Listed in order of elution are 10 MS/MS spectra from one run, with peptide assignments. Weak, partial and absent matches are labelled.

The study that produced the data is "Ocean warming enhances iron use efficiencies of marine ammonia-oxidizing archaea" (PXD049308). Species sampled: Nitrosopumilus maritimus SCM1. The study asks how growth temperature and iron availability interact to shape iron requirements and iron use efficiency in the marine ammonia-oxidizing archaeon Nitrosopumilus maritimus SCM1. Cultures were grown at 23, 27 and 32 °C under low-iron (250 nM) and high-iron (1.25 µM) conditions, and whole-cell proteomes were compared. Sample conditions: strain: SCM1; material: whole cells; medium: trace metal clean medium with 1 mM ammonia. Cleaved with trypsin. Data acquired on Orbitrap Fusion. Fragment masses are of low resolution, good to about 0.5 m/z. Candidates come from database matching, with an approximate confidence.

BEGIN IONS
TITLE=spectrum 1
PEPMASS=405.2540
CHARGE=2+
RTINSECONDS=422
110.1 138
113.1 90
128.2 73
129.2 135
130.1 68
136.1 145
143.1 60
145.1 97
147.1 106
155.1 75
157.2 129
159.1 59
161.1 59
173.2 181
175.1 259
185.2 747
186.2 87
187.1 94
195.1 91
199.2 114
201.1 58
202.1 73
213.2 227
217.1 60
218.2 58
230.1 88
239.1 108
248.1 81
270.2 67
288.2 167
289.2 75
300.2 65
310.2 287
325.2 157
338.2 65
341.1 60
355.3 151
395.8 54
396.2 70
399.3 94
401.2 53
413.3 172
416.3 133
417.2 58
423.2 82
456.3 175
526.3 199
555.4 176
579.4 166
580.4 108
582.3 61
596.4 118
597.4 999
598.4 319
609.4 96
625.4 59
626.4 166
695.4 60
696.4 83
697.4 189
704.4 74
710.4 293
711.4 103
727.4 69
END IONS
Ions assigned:
| m/z | ion |
|---|---|
| 110.1 | immonium H |
| 129.2 | y(1)-H2O |
| 147.1 | y(1) |
| 185.2 | a(2) |
| 195.1 | b(2)-H2O |
| 213.2 | b(2) |
| 338.2 | y(3)-NH3 |
| 341.1 | b(3) |
| 355.3 | y(3) |
| 396.2 | p-H2O²⁺ |
| 526.3 | b(5) |
| 597.4 | y(5) |
| 598.4 | y(5) M+1 |
| 710.4 | y(6) |
| 711.4 | y(6) M+1 |
Ranking: {"VIKNAHK": "90%", "VIALTHR": "5%"}
Calculated monoisotopic mass: 808.4919 Da | Error: +1.9 ppm | From protein: 5-amino-6-(D-ribitylamino)uracil--L-tyrosine 4-hydroxyphenyl transferase (Nmar_0592, A9A359) | Stretches of unproven order: none

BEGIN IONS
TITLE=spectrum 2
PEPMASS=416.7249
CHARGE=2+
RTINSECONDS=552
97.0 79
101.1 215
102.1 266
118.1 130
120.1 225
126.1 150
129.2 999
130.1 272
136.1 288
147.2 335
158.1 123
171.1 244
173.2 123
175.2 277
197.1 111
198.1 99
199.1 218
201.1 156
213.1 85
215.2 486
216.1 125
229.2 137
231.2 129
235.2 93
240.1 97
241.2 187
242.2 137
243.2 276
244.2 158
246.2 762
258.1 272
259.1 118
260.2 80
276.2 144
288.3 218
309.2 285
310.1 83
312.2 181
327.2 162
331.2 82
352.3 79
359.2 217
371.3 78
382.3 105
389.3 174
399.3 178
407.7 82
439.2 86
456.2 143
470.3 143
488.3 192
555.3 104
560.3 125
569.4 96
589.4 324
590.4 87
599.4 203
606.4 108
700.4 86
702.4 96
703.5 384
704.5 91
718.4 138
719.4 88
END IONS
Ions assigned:
| m/z | ion |
|---|---|
| 102.1 | a(1) |
| 118.1 | y(1) |
| 199.1 | b(2)-H2O |
| 246.2 | y(2) |
| 327.2 | b(3)-H2O |
| 352.3 | y(6)²⁺ |
| 359.2 | y(3) |
| 407.7 | p-H2O²⁺ |
| 456.2 | b(4)-H2O |
| 488.3 | y(4) |
| 569.4 | b(5)-H2O |
| 703.5 | y(6) |
| 704.5 | y(6) M+1 |
Ranking: {"ESQEIKV": "98%"}
Calculated monoisotopic mass: 831.4338 Da | Error: +1.7 ppm | From protein: Cytochrome oxidase assembly (Nmar_0186, A9A1W1) | Stretches of unproven order: S2-Q3

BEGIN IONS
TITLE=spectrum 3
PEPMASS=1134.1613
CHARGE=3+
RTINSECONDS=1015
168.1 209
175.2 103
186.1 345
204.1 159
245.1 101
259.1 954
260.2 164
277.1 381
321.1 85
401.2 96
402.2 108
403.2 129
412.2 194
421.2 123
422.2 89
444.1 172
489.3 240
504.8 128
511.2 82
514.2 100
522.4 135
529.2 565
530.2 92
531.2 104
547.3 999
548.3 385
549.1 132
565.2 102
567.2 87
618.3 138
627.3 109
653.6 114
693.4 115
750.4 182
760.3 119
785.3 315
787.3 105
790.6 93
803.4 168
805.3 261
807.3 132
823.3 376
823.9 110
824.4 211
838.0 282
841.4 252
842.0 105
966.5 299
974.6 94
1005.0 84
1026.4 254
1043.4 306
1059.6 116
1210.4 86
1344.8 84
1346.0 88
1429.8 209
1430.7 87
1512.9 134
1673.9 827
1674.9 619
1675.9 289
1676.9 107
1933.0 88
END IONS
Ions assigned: nothing assigned
Ranking: no peptide assigned

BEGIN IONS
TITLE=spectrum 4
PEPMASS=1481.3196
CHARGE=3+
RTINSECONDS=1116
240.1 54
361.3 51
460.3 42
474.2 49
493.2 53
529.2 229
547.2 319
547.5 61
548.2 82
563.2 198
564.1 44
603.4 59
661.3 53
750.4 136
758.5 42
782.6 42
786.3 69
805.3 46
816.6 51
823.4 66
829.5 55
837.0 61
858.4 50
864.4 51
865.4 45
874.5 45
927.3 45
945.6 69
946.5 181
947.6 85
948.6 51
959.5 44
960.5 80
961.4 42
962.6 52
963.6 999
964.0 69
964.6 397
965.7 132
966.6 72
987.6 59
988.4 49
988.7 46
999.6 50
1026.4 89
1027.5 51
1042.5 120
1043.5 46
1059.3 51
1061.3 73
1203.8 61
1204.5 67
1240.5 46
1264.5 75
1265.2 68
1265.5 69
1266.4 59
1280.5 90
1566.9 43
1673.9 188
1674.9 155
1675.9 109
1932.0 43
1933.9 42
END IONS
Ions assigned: nothing assigned
Ranking: unidentified

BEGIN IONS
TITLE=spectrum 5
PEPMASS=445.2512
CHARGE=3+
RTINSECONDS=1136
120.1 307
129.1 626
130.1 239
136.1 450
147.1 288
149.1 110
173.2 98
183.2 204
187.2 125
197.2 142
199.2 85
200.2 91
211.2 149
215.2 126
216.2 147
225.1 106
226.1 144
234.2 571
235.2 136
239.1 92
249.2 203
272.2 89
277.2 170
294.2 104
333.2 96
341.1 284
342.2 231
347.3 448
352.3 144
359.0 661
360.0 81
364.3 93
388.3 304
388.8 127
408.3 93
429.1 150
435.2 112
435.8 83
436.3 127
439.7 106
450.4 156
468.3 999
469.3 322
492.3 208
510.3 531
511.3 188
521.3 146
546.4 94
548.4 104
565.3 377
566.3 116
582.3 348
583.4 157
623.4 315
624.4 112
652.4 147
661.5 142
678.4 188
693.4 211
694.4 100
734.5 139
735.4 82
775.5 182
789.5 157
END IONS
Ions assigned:
| m/z | ion |
|---|---|
| 129.1 | y(1)-H2O |
| 136.1 | immonium Y |
| 147.1 | y(1) |
| 215.2 | a(2) |
| 216.2 | y(2)-H2O |
| 225.1 | b(2)-H2O |
| 234.2 | y(2) |
| 347.3 | y(3) |
| 468.3 | b(4)-H2O |
| 469.3 | b(4)-H2O M+1 |
| 492.3 | y(4)-H2O |
| 510.3 | y(4) |
| 511.3 | y(4) M+1 |
| 546.4 | y(9)²⁺ |
| 565.3 | b(5)-H2O |
| 566.3 | b(5)-H2O M+1 |
| 623.4 | y(5) |
| 624.4 | y(5) M+1 |
| 693.4 | b(6)-H2O |
| 694.4 | b(6)-H2O M+1 |
Ranking: {"ELKDPQLYLSK": "90%"}
Calculated monoisotopic mass: 1332.7289 Da | Error: +2.1 ppm | Stretches of unproven order: E1-L2, K3-Q6

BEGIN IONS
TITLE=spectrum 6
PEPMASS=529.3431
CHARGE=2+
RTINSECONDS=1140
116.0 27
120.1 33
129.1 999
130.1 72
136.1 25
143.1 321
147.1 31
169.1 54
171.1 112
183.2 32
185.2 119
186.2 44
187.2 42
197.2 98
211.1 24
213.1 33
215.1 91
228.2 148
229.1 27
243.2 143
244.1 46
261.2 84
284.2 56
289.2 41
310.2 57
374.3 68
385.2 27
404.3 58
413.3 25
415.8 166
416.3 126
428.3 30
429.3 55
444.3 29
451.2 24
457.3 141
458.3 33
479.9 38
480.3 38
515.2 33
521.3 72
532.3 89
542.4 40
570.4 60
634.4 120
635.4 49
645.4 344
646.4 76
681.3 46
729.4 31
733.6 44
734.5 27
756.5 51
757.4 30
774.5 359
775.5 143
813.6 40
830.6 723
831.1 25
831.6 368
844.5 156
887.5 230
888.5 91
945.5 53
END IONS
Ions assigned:
| m/z | ion |
|---|---|
| 120.1 | immonium F |
| 129.1 | y(1)-H2O |
| 147.1 | y(1) |
| 211.1 | b(2)-NH3 |
| 228.2 | b(2) |
| 243.2 | y(2)-H2O |
| 261.2 | y(2) |
| 374.3 | y(3) |
| 415.8 | y(7)²⁺ |
| 479.9 | y(8)²⁺ |
| 521.3 | y(4) |
| 634.4 | y(5) |
| 635.4 | y(5) M+1 |
| 733.6 | y(6) |
| 813.6 | y(7)-NH3 |
| 830.6 | y(7) |
Ranking: {"VKPVLFINK": "99%"}
Calculated monoisotopic mass: 1056.6696 Da | Error: +2.0 ppm | From protein: Elongation factor 2 (fusA, A9A4F5) | Stretches of unproven order: none

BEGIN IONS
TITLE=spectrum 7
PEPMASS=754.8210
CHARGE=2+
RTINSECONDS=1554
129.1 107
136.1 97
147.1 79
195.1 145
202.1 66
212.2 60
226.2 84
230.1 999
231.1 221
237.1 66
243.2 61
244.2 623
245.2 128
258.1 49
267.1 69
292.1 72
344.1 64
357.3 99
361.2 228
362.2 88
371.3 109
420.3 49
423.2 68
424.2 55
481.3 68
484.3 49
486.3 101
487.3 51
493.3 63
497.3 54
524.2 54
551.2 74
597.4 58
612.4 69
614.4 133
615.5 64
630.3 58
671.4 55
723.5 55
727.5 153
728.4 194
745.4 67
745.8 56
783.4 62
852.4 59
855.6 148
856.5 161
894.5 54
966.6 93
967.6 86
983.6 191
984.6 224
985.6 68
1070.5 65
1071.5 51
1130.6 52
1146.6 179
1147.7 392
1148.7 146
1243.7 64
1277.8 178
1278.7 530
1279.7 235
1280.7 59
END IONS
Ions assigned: nothing assigned
Ranking: unidentified

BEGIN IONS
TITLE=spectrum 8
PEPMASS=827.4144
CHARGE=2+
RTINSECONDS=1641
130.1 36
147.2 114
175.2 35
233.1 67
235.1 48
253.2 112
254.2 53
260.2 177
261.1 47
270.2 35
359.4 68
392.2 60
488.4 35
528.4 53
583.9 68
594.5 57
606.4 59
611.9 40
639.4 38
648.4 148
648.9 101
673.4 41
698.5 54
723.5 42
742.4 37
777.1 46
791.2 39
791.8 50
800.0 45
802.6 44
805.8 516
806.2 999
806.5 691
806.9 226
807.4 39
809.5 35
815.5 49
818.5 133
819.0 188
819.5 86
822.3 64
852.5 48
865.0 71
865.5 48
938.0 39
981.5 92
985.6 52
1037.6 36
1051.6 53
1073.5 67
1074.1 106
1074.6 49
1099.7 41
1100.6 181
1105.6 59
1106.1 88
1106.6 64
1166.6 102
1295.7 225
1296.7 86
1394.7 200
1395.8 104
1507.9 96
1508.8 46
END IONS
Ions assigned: nothing assigned
Ranking: no confident match

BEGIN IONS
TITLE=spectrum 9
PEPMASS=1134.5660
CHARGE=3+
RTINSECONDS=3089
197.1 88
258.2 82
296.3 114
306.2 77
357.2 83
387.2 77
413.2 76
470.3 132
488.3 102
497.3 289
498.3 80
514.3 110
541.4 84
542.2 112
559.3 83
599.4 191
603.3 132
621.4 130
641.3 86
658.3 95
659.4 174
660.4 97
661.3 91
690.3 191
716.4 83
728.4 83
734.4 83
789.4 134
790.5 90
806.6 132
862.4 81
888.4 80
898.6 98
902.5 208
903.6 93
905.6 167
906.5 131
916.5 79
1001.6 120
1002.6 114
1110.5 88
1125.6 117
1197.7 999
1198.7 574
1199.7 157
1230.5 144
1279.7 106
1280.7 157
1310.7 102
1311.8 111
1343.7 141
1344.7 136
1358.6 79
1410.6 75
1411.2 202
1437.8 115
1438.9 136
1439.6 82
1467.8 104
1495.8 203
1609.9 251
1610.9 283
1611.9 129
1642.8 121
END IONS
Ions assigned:
| m/z | ion |
|---|---|
| 357.2 | y(3)-H2O |
| 413.2 | b(4)-NH3 |
| 470.3 | y(4)-H2O |
| 488.3 | y(4) |
| 599.4 | y(5)-NH3 |
| 603.3 | y(10)²⁺ or b(11)²⁺ |
| 641.3 | b(6)-NH3 |
| 658.3 | b(6) |
| 862.4 | b(8) |
Ranking: {"TTLNPMGFDIDNVSNYGLDENFISKQLSIR": "35%"}

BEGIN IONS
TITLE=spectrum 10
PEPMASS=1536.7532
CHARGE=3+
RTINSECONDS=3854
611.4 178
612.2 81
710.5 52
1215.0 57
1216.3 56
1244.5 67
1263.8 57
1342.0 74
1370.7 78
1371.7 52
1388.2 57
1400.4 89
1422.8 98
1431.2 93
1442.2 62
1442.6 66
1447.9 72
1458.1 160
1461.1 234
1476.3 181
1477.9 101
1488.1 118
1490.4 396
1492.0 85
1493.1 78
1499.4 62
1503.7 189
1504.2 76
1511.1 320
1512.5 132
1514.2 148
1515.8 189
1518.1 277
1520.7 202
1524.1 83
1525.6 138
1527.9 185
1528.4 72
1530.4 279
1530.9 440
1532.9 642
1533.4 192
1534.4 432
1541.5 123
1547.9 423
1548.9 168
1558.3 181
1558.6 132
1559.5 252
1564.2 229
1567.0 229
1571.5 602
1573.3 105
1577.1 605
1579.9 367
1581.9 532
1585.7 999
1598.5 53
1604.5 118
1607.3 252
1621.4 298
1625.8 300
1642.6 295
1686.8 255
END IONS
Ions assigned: nothing assigned
Ranking: unknown